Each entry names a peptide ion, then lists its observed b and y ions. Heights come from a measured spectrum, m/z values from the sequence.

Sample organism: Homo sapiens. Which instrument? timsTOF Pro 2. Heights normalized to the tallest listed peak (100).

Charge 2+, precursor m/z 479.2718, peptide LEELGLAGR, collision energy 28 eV
232.14 = 3% = y_2 | 243.13 = 19% = b_2 | 303.18 = 16% = y_3 | 372.18 = 30% = b_3 | 416.26 = 26% = y_4 | 473.28 = 54% = y_5 | 485.26 = 17% = b_4 | 586.37 = 65% = y_6
655.37 = 8% = b_6 | 715.41 = 100% = y_7 | 783.42 = 3% = b_8 | 844.45 = 51% = y_8

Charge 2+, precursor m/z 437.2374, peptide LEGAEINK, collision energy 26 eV
243.13 = 13% = b_2 | 261.16 = 6% = y_2 | 300.16 = 3% = b_3 | 371.19 = 7% = b_4 | 374.24 = 5% = y_3 | 500.24 = 7% = b_5 | 503.28 = 14% = y_4 | 574.32 = 4% = y_5
613.32 = 7% = b_6 | 631.34 = 100% = y_6 | 760.38 = 53% = y_7

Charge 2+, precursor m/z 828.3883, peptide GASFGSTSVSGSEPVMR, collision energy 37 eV
420.19 = 88% = b_5 | 507.22 = 60% = b_6 | 608.27 = 88% = b_7 | 631.32 = 70% = y_5 | 718.36 = 72% = y_6 | 775.38 = 94% = y_7 | 794.37 = 77% = b_9 | 862.41 = 25% = y_8
881.40 = 100% = b_10 | 961.48 = 18% = y_9 | 1048.51 = 43% = y_10 | 1149.56 = 12% = y_11 | 1236.59 = 60% = y_12 | 1293.61 = 52% = y_13

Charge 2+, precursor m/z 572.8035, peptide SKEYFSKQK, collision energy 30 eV
216.13 = 65% = b_2 | 345.18 = 81% = b_3 | 403.27 = 68% = y_3 | 490.30 = 85% = y_4 | 508.24 = 55% = b_4 | 637.37 = 76% = y_5 | 655.31 = 13% = b_5 | 742.34 = 68% = b_6
800.43 = 43% = y_6 | 870.44 = 46% = b_7 | 929.47 = 72% = y_7 | 998.49 = 100% = b_8

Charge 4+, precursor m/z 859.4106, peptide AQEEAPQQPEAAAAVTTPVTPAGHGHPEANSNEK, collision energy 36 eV
329.15 = 12% = b_3 | 458.19 = 18% = b_4 | 529.23 = 65% = b_5 | 591.27 = 22% = y_5 | 626.28 = 38% = b_6 | 662.31 = 25% = y_6 | 722.83 = 4% = y_14++ | 754.34 = 17% = b_7
773.36 = 31% = y_15++ | 822.89 = 38% = y_16++ | 871.42 = 100% = y_17++ | 882.40 = 34% = b_8 | 888.41 = 11% = y_8 | 921.94 = 19% = y_18++ | 972.46 = 51% = y_19++ | 979.45 = 15% = b_9
1022.00 = 31% = y_20++ | 1057.52 = 16% = y_21++ | 1082.49 = 4% = y_10 | 1093.04 = 19% = y_22++ | 1228.59 = 29% = y_25++ | 1250.56 = 4% = b_12 | 1276.57 = 16% = y_12 | 1277.12 = 35% = y_26++
1321.60 = 14% = b_13 | 1392.64 = 17% = b_14 | 1491.71 = 4% = b_15

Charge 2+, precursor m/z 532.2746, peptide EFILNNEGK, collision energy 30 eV
277.12 = 16% = b_2 | 333.18 = 13% = y_3 | 390.20 = 15% = b_3 | 447.22 = 21% = y_4 | 561.26 = 71% = y_5 | 617.33 = 10% = b_5 | 674.35 = 70% = y_6 | 787.43 = 100% = y_7
934.50 = 10% = y_8